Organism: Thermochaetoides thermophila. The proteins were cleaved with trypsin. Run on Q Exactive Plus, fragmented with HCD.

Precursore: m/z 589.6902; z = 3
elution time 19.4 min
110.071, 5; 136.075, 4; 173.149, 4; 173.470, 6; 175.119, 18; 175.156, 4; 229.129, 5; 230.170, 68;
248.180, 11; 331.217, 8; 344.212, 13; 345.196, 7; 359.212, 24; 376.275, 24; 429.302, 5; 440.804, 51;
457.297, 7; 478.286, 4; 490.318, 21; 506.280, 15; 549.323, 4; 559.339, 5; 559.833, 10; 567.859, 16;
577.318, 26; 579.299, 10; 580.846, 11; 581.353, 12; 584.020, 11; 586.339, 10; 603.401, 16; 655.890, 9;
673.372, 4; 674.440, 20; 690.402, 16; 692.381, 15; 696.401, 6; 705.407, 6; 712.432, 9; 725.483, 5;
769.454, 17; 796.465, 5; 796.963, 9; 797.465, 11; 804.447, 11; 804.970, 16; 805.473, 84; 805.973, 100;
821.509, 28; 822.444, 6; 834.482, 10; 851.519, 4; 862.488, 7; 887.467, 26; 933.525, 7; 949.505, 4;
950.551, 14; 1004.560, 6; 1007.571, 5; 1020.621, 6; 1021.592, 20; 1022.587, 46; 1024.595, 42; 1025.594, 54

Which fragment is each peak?
376.275 -> y1 +K[+229.1629]; 440.804 -> y3++ +FK[+229.1629]; 655.890 -> y7++; 712.432 -> y8++ +I; 344.212 -> b1 +[+229.1629]-N; 457.297 -> b2 +I; 586.339 -> b3 +E; 673.372 -> b4 +S; 887.467 -> b6 +VD; 696.401 -> b8++ +FK[+229.1629]; 429.302 -> a2; 584.020 -> prec-NH3+++; 230.170 -> cleaved tag

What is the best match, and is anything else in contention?
[+229.1629]-NIESVDFK[+229.1629]K[+229.1629]
Probability correct: 99%
Probable second peptide in the scan: [+229.1629]-DAYILGAAR (2+, m/z 589.84): 175.119 -> y1; 579.299 -> b3; 692.381 -> b4; 834.482 -> y8; 862.488 -> b6; 933.525 -> b7; 1004.560 -> b8